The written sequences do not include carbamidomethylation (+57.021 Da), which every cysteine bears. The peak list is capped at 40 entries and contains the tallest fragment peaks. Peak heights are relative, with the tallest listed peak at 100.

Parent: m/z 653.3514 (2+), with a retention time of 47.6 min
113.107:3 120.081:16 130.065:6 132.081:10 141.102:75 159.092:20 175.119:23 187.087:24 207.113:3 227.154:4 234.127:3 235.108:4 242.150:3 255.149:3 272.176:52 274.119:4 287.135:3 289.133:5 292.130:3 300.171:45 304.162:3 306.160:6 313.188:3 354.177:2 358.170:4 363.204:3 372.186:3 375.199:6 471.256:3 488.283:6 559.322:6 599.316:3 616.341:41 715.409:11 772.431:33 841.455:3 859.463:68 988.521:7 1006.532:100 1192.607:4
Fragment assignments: 120.08 (immonium F); 159.09 (immonium W); 175.12 (y1); 207.11 (int. FS-CO); 235.11 (int. FS); 242.15 (int. GAL); 272.18 (a2); 274.12 (int. FSG-H2O); 287.14 (y2-NH3); 292.13 (int. FSG); 300.17 (b2); 304.16 (y2); 313.19 (int. GALA); 358.17 (y3-NH3); 375.20 (y3); 471.26 (y4-NH3); 488.28 (y4); 559.32 (y5); 599.32 (y6-NH3); 616.34 (y6); 715.41 (y7); 772.43 (y8); 841.46 (y9-H2O); 859.46 (y9); 988.52 (y10-H2O); 1006.53 (y10); 1192.61 (y11)
Possible identities:
  LWFSGVGALAER | 99%
Modifications: none; Calculated monoisotopic mass: 1304.6877 Da; Intensity explained: 76%

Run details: Recorded for this sample: run type: standard. Which fragmentation method? HCD. Source: synthetic peptides.